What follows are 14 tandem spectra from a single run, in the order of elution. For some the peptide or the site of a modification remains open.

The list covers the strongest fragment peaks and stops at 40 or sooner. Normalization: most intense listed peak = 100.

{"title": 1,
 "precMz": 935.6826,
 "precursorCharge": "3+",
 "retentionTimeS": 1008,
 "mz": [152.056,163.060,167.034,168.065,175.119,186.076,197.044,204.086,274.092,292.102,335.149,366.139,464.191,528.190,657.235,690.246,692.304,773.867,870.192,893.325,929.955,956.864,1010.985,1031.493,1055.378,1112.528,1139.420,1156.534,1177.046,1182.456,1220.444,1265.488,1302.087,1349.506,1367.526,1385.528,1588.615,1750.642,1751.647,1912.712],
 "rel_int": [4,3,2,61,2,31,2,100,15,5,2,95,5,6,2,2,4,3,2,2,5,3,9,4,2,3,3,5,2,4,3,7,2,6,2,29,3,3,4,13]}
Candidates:
#1 NC[+57.0215]TDIDEC[+57.0215]R plus an N-glycan near 1623 Da; its composition is open - very likely, 90%
Marked peaks: oxonium HexNAc-2H2O 168.065 | y1 175.119 | oxonium HexNAc-H2O 186.076 | oxonium HexNAc 204.086 | y2 335.149 | oxonium HexHexNAc 366.139 | y3 464.191 | oxonium Hex2HexNAc 528.190 | y5 692.304 | Y4^2 956.864 | Y0 1182.456 | Y1 1385.528 | Y2 1588.615 | Y3 1750.642 | Y3 M+1 1751.647 | Y4 1912.712

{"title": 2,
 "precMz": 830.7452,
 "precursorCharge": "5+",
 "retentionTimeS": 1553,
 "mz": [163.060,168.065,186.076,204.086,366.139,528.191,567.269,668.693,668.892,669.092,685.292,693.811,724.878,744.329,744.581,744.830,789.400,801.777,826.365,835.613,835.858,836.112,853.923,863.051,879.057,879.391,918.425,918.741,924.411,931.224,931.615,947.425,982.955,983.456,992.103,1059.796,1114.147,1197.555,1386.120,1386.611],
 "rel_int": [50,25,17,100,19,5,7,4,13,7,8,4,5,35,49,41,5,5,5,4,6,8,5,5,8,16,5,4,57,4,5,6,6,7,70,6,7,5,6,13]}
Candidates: not identified

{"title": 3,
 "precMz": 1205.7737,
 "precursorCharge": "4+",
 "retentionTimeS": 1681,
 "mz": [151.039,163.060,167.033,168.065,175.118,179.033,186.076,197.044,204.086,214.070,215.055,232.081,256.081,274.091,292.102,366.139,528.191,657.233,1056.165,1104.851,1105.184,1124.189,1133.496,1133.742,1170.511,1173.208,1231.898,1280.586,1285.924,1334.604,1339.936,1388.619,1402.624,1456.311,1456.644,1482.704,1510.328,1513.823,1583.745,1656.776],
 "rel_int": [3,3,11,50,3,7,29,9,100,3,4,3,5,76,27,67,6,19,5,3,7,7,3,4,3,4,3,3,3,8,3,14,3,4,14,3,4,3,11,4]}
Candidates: no reliable match

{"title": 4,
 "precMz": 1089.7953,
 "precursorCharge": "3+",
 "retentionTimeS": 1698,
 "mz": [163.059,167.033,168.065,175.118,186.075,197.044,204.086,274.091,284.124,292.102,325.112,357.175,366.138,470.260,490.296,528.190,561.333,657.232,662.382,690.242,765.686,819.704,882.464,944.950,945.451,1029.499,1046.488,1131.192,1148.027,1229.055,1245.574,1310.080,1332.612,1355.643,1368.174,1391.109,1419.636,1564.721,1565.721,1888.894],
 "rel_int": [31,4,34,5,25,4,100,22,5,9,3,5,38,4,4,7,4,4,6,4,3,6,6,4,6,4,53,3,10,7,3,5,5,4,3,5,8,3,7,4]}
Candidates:
#1 LENLSSSEM[+15.9949]GYTATLTR with an N-glycan of about 1378 Da, composition not settled - very likely, 90%
Marked peaks: oxonium HexNAc-2H2O 168.065 | y1 175.118 | oxonium HexNAc-H2O 186.075 | oxonium HexNAc 204.086 | b3 357.175 | oxonium HexHexNAc 366.138 | b4 470.260 | y4 490.296 | oxonium Hex2HexNAc 528.190 | y5 561.333 | y6 662.382 | Y2^3 765.686 | Y3^3 819.704 | y8 882.464 | Y0^2 944.950 | Y0^2 M+1 945.451 | y9 1029.499 | Y1^2 1046.488 | Y2^2 1148.027 | Y3^2 1229.055 | y11 1245.574 | Y4^2 1310.080 | y12 1332.612 | y13-CH4SO 1355.643 | Y5^2 1391.109 | y13 1419.636 | Y0 1888.894

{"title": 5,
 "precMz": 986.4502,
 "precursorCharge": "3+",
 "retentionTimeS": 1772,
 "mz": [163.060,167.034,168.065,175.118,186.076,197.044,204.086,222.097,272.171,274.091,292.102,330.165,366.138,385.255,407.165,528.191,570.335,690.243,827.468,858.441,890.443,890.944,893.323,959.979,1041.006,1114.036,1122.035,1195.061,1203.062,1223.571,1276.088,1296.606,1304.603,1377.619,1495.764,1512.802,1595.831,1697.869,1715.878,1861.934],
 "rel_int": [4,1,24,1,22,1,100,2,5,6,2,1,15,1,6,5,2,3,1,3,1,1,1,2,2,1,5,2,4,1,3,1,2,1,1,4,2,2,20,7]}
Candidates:
#1 ITDIENGSLANIPR carrying about 1445 Da of N-glycan of unsettled composition - very likely, 90%
Marked peaks: oxonium HexNAc-2H2O 168.065 | y1 175.118 | oxonium HexNAc-H2O 186.076 | oxonium HexNAc 204.086 | y2 272.171 | b3 330.165 | oxonium HexHexNAc 366.138 | y3 385.255 | oxonium Hex2HexNAc 528.191 | y5 570.335 | y8 827.468 | Y1^2 858.441 | Y2^2 959.979 | Y3^2 1041.006 | Y4^2 1122.035 | Y5^2 1203.062 | Y0 1512.802 | Y1 1715.878 | Y1+Fuc 1861.934

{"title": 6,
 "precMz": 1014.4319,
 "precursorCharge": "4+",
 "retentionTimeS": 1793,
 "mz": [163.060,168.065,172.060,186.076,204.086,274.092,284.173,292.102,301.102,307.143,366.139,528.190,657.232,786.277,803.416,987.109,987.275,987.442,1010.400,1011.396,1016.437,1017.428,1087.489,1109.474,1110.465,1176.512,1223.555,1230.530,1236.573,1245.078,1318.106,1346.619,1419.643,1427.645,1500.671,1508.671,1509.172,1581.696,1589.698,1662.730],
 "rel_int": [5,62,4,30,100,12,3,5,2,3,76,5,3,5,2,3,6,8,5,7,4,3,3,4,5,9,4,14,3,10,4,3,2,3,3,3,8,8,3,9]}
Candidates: no reliable match

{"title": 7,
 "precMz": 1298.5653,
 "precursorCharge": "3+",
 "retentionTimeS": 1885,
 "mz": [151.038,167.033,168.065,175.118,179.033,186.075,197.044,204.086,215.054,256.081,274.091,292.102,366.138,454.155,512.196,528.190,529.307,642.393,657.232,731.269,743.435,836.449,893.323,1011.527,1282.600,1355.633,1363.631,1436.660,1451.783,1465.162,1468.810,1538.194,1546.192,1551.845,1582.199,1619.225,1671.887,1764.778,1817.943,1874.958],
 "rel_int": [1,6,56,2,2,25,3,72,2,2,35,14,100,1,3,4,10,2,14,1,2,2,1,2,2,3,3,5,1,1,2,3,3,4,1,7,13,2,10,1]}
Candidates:
#1 VEAAQN[+2424.8671]LTLPGSLR - very likely, 90%
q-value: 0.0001
Marked peaks: oxonium HexNAc-2H2O 168.065 | y1 175.118 | oxonium HexNAc-H2O 186.075 | oxonium HexNAc 204.086 | oxonium NeuAc-H2O 274.091 | oxonium NeuAc 292.102 | oxonium HexHexNAc 366.138 | oxonium HexHexNAcFuc 512.196 | oxonium Hex2HexNAc 528.190 | y5 529.307 | y6 642.393 | oxonium HexHexNAcNeuAc 657.232 | y7 743.435 | Y1^2 836.449 | Y0 1468.810 | Y1 1671.887 | Y1+Fuc 1817.943 | Y2 1874.958

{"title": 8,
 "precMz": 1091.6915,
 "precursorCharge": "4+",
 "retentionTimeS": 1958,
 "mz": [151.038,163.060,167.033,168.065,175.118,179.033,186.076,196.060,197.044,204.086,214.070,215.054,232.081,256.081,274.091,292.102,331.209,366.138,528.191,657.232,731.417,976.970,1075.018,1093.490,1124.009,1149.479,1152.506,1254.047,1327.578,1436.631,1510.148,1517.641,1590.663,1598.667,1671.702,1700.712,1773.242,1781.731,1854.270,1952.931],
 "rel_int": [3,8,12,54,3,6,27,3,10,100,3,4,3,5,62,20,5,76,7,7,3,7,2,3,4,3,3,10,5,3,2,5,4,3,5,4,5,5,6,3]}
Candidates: unassigned

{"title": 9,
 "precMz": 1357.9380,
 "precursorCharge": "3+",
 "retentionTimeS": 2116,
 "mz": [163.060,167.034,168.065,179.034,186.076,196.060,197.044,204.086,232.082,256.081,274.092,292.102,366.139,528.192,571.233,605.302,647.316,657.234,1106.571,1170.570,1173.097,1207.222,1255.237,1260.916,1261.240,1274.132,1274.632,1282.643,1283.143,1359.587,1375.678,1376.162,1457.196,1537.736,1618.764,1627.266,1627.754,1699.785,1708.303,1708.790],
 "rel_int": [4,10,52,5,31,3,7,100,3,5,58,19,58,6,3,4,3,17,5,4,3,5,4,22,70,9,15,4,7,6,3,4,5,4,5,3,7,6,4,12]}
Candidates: no reliable match

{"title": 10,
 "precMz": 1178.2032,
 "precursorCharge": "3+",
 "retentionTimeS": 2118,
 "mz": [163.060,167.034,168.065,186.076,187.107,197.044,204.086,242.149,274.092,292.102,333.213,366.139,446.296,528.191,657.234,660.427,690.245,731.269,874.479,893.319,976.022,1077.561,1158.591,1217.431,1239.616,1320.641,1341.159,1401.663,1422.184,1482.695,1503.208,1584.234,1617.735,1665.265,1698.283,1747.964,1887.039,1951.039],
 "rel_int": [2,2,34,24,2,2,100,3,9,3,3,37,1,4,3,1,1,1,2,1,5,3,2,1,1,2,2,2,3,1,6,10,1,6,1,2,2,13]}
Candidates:
#1 LQLSNGNM[+15.9949]TLTLLSVK, glycosylated (about 1785 Da of glycan, composition uncertain) - very likely, 90%
Marked peaks: oxonium HexNAc-2H2O 168.065 | oxonium HexNAc-H2O 186.076 | internal SV 187.107 | oxonium HexNAc 204.086 | b2 242.149 | y3 333.213 | oxonium HexHexNAc 366.139 | y4 446.296 | oxonium Hex2HexNAc 528.191 | y6 660.427 | Y0^2 874.479 | Y1^2 976.022 | Y2^2 1077.561 | Y3^2 1158.591 | Y4^2 1239.616 | Y5^2 1320.641 | Y0 1747.964 | Y1 1951.039

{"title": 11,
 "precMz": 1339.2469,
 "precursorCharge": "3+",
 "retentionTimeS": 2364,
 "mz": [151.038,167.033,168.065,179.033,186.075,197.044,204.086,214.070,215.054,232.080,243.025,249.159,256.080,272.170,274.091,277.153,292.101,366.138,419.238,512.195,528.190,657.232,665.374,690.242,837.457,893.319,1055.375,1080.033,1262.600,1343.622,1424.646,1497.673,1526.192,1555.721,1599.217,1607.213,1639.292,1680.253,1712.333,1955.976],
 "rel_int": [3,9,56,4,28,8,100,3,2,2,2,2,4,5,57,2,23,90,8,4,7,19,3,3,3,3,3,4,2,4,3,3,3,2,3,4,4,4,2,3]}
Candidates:
#1 IYVLDGTQN[+2059.7349]DTAFVFPR - very likely, 90%
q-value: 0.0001
Marked peaks: oxonium HexNAc-2H2O 168.065 | oxonium HexNAc-H2O 186.075 | oxonium HexNAc 204.086 | a2 249.159 | y2 272.170 | oxonium NeuAc-H2O 274.091 | b2 277.153 | oxonium NeuAc 292.101 | oxonium HexHexNAc 366.138 | y3 419.238 | oxonium HexHexNAcFuc 512.195 | oxonium Hex2HexNAc 528.190 | oxonium HexHexNAcNeuAc 657.232 | y5 665.374 | y7 837.457 | Y1^2 1080.033 | Y3^2 1262.600 | Y4^2 1343.622 | Y5^2 1424.646 | Y0 1955.976

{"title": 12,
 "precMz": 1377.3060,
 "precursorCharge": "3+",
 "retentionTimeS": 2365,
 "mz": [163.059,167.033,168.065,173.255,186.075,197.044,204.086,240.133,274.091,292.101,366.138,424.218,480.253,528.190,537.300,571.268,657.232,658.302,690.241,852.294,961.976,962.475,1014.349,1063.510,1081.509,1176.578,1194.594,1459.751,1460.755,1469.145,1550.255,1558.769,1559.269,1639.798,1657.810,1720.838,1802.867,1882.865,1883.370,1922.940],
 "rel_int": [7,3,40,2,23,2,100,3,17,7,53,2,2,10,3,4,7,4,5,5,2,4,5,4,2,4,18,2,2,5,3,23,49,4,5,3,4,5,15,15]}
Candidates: no peptide assigned

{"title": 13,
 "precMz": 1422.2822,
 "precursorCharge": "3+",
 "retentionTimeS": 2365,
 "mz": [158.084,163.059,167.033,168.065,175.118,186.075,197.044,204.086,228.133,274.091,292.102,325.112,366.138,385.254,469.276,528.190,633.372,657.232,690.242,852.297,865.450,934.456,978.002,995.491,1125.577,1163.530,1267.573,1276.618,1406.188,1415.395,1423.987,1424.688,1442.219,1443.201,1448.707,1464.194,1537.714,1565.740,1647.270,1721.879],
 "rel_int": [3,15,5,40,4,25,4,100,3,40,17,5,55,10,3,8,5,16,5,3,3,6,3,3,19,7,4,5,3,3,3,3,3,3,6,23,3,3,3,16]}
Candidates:
#1 NISTATAAQTDLNFINDEGDTFPLR carrying about 1541 Da of N-glycan of unsettled composition - very likely, 90%
Marked peaks: oxonium HexNAc-2H2O 168.065 | y1 175.118 | oxonium HexNAc-H2O 186.075 | oxonium HexNAc 204.086 | b2 228.133 | oxonium HexHexNAc 366.138 | y3 385.254 | oxonium Hex2HexNAc 528.190 | y5 633.372 | y8 934.456 | y10 1163.530 | y11 1276.618 | b14 1448.707 | Y1^2 1464.194 | y13 1537.714 | Y2^2 1565.740

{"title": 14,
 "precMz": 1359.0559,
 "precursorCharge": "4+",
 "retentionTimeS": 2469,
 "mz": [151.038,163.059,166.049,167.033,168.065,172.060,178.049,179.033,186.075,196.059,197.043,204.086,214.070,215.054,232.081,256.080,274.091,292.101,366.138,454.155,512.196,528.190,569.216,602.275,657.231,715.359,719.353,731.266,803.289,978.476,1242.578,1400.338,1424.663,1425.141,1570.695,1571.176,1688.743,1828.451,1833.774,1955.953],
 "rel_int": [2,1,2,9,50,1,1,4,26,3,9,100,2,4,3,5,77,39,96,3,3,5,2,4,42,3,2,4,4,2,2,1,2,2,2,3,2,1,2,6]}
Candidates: not identified

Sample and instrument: Digested with trypsin. Ion dissociation was performed by HCD.